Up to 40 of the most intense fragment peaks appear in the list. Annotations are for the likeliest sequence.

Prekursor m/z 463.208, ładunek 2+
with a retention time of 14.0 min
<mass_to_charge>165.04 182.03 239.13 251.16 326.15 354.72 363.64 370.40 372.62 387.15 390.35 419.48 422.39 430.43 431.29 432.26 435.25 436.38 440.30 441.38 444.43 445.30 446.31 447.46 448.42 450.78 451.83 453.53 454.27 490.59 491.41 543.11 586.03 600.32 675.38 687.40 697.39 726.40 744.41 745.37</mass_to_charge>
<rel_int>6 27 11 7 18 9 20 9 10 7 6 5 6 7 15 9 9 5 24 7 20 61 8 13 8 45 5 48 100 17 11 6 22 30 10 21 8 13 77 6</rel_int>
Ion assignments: 182.03 is y1 | 239.13 is y2 | 326.15 is y3 | 675.38 is y6 | 251.16 is b2 | 600.32 is b5 | 687.40 is b6 | 744.41 is b7 | 435.25 is b4-H2O | 726.40 is b7-H2O | 454.27 is precursor-H2O(2+) | 745.37 is b7 iso1
Shortlist:
  IHTTM(ox)SGY	99%
Bonds covered: 4 of 7
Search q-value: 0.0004
Source protein: Nucleolar protein 6 (NOL6, Q9H6R4)
Position in protein: 365-372
Protein's organism: Homo sapiens
Neutral mass: 924.401 Da
Order not fixed by the main ion series: I1-H2, T3-M5

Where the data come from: Sample: Homo sapiens. Digest: trypsin. The fragment scans are low resolution (about ±0.5 m/z).